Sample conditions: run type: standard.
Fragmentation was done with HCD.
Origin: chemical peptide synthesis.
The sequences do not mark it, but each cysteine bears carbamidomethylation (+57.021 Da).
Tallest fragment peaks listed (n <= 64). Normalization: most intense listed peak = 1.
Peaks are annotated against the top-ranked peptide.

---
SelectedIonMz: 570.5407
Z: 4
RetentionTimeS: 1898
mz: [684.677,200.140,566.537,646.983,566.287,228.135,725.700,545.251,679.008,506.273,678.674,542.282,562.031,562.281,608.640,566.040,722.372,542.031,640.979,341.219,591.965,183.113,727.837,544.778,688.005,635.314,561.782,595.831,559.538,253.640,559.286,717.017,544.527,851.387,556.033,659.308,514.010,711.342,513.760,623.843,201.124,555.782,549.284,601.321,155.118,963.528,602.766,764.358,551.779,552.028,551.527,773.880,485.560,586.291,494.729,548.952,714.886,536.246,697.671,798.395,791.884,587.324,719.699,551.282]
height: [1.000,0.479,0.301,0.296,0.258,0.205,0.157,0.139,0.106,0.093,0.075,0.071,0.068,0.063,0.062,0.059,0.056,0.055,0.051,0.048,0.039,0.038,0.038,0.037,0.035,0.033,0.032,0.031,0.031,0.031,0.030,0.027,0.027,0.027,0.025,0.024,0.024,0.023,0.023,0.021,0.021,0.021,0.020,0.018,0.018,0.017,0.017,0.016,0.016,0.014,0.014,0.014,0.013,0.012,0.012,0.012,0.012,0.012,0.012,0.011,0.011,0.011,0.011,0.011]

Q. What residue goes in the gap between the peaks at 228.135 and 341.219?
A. The gap comes to 113.084. The residue that fits is leucine or isoleucine (L/I), residue mass 113.084.

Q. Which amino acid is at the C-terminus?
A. R (arginine).

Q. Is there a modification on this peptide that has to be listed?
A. No, nothing to report.

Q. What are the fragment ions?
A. [(200.140, "a2"), (228.135, "b2"), (253.640, "y4²⁺"), (341.219, "b3"), (485.560, "y12³⁺"), (494.729, "y8²⁺"), (506.273, "y4"), (513.760, "y17⁴⁺"), (514.010, "y17⁴⁺ 13C"), (536.246, "y9-H2O²⁺"), (542.031, "y18⁴⁺"), (542.282, "y18⁴⁺ 13C"), (545.251, "y9²⁺"), (548.952, "b14³⁺"), (549.284, "b14³⁺ 13C"), (566.040, "precursor-H2O⁴⁺"), (566.287, "precursor-NH3⁴⁺"), (566.537, "precursor-NH3⁴⁺ 13C"), (587.324, "b10-NH3²⁺"), (591.965, "b15³⁺"), (595.831, "b10²⁺"), (602.766, "y10²⁺"), (608.640, "y15³⁺"), (635.314, "y5"), (646.983, "y16³⁺"), (659.308, "y11²⁺"), (684.677, "y17³⁺"), (714.886, "b12²⁺"), (722.372, "y18³⁺"), (727.837, "y12²⁺"), (764.358, "y6"), (791.884, "y13²⁺"), (851.387, "y7")]

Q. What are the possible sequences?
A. NLIDLQKHLDTHSEEPAYR (0.99)